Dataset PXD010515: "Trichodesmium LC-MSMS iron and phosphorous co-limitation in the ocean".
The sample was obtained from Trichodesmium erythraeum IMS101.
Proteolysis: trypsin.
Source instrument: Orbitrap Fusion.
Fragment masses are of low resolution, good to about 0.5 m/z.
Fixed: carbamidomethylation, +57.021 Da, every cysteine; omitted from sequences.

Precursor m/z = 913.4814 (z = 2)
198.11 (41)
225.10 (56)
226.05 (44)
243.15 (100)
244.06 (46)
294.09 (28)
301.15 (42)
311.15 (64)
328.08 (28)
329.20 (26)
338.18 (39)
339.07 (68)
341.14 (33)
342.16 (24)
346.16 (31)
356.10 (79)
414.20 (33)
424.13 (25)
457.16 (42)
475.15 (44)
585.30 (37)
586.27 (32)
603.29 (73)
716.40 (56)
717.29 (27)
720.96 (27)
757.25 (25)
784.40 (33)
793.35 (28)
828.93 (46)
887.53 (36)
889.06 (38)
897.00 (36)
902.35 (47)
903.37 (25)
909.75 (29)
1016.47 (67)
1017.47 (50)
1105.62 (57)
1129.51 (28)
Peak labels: y3 +QAK at 346.16 | y4 +E at 475.15 | y5 +Q at 603.29 | y6 +L at 716.40 | y7 +W at 902.35 | y8 +N at 1016.47 | y9 +I at 1129.51 | b2 +QN at 243.15 | b3 +I at 356.10 | b2-H2O at 225.10 | b3-H2O at 338.18 | b3-NH3 at 339.07 | b7-NH3 at 793.35 | a3 or y3-H2O at 328.08 | y6 iso1 at 717.29 | y7 iso1 at 903.37 | y8 iso1 at 1017.47
ID: QNILNNINWLQEQAK, 99%
Molecular formula: C80H128N24O25; Calculated mass: 1824.9482 Da; Precursor mass error: +0.0 ppm; Intensity explained: 50%; Cleavages seen: 9 of 14; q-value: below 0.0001; Protein: Peptidase C14, caspase catalytic subunit p20 (Tery_1841, Q114H7); Residues: 1082-1096